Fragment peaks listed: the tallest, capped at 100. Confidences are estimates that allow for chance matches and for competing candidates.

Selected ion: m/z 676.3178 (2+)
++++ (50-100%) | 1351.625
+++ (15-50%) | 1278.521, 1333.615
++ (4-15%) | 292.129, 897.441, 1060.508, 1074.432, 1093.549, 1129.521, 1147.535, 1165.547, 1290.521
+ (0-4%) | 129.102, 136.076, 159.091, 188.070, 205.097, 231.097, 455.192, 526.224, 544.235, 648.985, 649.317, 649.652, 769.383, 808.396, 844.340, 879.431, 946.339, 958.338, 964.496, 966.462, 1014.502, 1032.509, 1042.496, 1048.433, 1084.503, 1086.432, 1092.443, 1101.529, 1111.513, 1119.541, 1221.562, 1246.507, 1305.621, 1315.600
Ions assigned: y1 +W = 205.097 | y2 +S = 292.129 | y3 +Y = 455.192 | y6 +PKQ = 808.396 | y7 +R = 964.496 | y8 +E = 1093.549 | b4 = 544.235 | b6 +PK = 769.383 | b7 +Q = 897.441 | b8 +Y = 1060.508 | b9 +S = 1147.535 | b4-H2O = 526.224 | b7-H2O = 879.431 | b8-H2O = 1042.496 | b9-H2O = 1129.521 | a2 = 231.097 | a8 = 1032.509 | a9 = 1119.541 | precursor = 1351.625 | Y immonium = 136.076 | W immonium = 159.091
Candidates, best first:
#1 EEERPKQYSW (prob. 0.99)
PTMs: none
Molecular formula: C60H86N16O20
Matched intensity: 62%
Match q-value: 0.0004
Protein: Protein XRP2 (RP2, O75695)
Location: 20-29
Protein's organism: Homo sapiens

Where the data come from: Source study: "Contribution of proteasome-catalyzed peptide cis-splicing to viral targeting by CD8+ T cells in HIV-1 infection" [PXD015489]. Taxon: Homo sapiens. The sample: strain: C8166; material: T cell line cells; treatment: uninfected; extract: HLA class I-bound peptides (W6/32 immunoprecipitation). These are peptides measured without any protease digest. Analysis was carried out on Orbitrap Fusion Lumos.